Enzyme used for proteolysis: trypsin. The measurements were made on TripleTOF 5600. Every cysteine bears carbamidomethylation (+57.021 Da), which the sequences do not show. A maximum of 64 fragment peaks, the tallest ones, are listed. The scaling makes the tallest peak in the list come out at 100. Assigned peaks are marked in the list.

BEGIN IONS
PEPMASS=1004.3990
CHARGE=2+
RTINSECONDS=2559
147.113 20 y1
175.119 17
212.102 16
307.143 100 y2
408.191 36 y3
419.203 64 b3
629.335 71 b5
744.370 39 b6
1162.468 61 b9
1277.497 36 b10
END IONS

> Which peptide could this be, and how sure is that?
DFRPIDEECDCYTCK
Probability correct: 99%
Lower-ranked matches: none

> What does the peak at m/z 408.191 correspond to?
Ion y3 is the peak at m/z 408.191: the last 3 residues (TCK), charge 1+.

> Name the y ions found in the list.
y1, y2 and y3.

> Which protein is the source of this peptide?
Queuine tRNA-ribosyltransferase (tgt, O32053), residues 300 to 314.

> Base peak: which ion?
The annotation at m/z 307.143 is y2, which stands for the last 2 residues (CK), charge 1+.